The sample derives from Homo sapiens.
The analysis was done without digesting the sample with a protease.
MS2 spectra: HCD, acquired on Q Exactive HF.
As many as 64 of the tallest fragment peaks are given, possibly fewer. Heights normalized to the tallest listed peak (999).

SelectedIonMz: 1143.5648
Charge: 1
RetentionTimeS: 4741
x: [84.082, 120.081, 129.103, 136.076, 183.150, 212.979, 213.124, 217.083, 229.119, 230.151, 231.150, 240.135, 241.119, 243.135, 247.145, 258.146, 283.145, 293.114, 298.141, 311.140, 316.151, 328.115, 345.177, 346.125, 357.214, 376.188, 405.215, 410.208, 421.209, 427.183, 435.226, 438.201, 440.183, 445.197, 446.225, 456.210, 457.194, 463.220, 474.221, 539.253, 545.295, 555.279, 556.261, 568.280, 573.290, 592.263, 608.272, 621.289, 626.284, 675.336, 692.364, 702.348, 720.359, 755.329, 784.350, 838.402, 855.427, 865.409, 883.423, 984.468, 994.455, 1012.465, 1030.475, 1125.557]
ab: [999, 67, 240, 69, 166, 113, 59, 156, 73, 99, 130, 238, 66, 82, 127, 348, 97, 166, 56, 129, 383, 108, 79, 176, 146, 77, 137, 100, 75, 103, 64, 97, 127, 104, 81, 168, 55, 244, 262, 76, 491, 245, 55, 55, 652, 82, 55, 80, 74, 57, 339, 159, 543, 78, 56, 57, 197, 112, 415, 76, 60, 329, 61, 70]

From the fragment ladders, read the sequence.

The precursor ion (m/z 1143.5648, charge 1+) has a neutral mass of 1142.558 Da.

From the N-terminus, the b series, with one proton (1.007) as its origin:
b2 258.146: +257.139 = a mass that would fit E + K, or R + T
b3 345.177: +87.031 = S
b4 474.221: +129.044 = E
b5 573.290: +99.069 = V
b6 720.359: +147.069 = F
b7 883.423: +163.064 = Y
b8 1012.465: +129.042 = E
MH+ - H2O - last b ion: 113.09 = L/I

Sequence with mass gaps: <gap 257.139>SEVFYEL. L stands for leucine or isoleucine, which have the same mass.

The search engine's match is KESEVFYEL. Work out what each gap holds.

257.139 Da is KE, whose residues add up to 257.138.
Calculated mass 1142.550 Da; observed 1142.558 Da.

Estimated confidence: 99%
Matched peaks: 84.082 immonium K-NH3; 120.081 immonium F; 136.076 immonium Y; 230.151 a(2)+; 243.135 y(2)-H2O+; 258.146 b(2)+; 298.141 internal-SEV-H2O; 316.151 internal-SEV; 328.115 internal-ESE-H2O; 345.177 b(3)+; 346.125 internal-ESE; 376.188 internal-EVF; 410.208 internal-VFY; 440.183 internal-FYE; 445.197 internal-ESEV; 446.225 a(4)+; 456.210 b(4)-H2O+; 457.194 b(4)-NH3+; 463.220 internal-SEVF; 474.221 b(4)+; 539.253 internal-EVFY; 545.295 a(5)+; 555.279 b(5)-H2O+; 556.261 b(5)-NH3+; 573.290 b(5)+; 692.364 a(6)+; 702.348 b(6)-H2O+; 720.359 b(6)+; 855.427 a(7)+; 865.409 b(7)-H2O+; 883.423 b(7)+; 984.468 a(8)+; 994.455 b(8)-H2O+; 1012.465 b(8)+; 1125.557 prec-H2O+